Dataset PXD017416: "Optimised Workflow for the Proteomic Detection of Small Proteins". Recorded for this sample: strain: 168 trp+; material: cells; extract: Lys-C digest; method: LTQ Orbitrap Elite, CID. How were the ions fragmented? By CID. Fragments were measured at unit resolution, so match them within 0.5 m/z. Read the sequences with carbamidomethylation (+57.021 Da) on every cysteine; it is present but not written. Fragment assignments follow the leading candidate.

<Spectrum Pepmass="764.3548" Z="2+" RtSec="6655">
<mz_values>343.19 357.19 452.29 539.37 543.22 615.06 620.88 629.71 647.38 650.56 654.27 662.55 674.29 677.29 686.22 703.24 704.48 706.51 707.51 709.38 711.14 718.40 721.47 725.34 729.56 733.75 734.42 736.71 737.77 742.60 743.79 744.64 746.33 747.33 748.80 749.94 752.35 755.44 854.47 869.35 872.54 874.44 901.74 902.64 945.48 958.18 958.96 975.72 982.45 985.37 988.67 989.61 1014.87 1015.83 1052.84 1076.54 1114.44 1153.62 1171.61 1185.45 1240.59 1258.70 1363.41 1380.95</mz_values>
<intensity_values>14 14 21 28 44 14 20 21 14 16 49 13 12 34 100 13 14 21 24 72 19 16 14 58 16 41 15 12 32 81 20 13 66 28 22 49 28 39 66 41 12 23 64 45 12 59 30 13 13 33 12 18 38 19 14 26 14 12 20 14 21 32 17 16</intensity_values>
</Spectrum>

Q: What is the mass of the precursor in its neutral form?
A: The neutral mass is 1526.695 Da, from (m/z − 1.00728) × 2.

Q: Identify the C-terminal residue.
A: Lysine, K.

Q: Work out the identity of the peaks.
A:
452.29 y4+
539.37 y5+
654.27 y6+
725.34 y7+
854.47 y8+
985.37 y9+
1114.44 y10+
1171.61 y11+
1258.70 y12+
629.71 y12++
686.22 y13++
357.19 b3+
543.22 b5+
674.29 b6+
874.44 b8+
989.61 b9+
1076.54 b10+
1240.59 y12-H2O+
755.44 precursor-H2O++

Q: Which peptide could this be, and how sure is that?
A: [Carbamyl]-IISGEMEADSGTFK
Confidence in the match: probable, 90%
Not ruled out: none in contention

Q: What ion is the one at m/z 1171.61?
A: m/z 1171.61 = y11+; the last 11 residues (GEMEADSGTFK), charge 1+.

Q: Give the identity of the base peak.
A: The ion at m/z 686.22 is y13++, corresponding to the last 13 residues (ISGEMEADSGTFK), charge 2+.